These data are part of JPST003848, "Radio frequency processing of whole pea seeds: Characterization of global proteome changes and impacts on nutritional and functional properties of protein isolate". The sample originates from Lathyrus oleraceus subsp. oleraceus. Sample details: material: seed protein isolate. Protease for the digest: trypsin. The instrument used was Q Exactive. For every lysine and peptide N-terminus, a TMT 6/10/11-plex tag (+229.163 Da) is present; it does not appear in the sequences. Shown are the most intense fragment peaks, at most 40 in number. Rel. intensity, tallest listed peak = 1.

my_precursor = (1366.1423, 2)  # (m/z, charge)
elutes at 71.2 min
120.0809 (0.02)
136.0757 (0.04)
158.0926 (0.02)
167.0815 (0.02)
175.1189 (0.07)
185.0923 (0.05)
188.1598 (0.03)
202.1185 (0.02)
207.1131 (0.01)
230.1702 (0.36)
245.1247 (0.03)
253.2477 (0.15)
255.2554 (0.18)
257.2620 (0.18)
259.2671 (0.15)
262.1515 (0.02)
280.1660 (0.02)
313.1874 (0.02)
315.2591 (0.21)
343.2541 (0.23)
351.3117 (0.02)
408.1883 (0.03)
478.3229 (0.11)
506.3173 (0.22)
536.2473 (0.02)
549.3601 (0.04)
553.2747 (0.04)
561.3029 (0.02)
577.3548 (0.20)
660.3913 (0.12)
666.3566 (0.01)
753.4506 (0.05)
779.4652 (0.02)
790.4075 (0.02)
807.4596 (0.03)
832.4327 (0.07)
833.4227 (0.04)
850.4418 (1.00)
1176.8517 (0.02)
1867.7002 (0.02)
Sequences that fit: {"IYAM[Oxidation]FTNTDESTFDPSIGAYSR": "90%"}
Modified residues: oxidation on M4
Chemical formula: C118[13C]4H180N27[15N]O41S
Matched intensity: 76%
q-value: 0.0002
Protein: Cupin type-1 domain-containing protein (KIW84_024656, A0A9D5BCZ9)
Protein positions: 152-173
Residues the ladder does not order: M4-D14, P15-S16, G18-Y20
Fragment assignments: {"y8+": 850.4418, "intact tag": 230.1702, "b1+": 343.2541, "b2+": 506.3173, "a1+": 315.2591, "b3+": 577.3548, "b4-CH4SO+": 660.3913, "a2+": 478.3229, "y1+": 175.1189, "y8-H2O+": 832.4327, "PS internal": 185.0923, "imm Y": 136.0757, "y8-NH3+": 833.4227, "y5+": 553.2747, "a3+": 549.3601, "y2-NH3+": 245.1247, "b5-CH4SO+": 807.4596, "y3-NH3+": 408.1883, "imm F": 120.0809, "y2+": 262.1515, "y5-NH3+": 536.2473, "y1-NH3+": 158.0926, "PS-H2O internal": 167.0815, "y6+": 666.3566}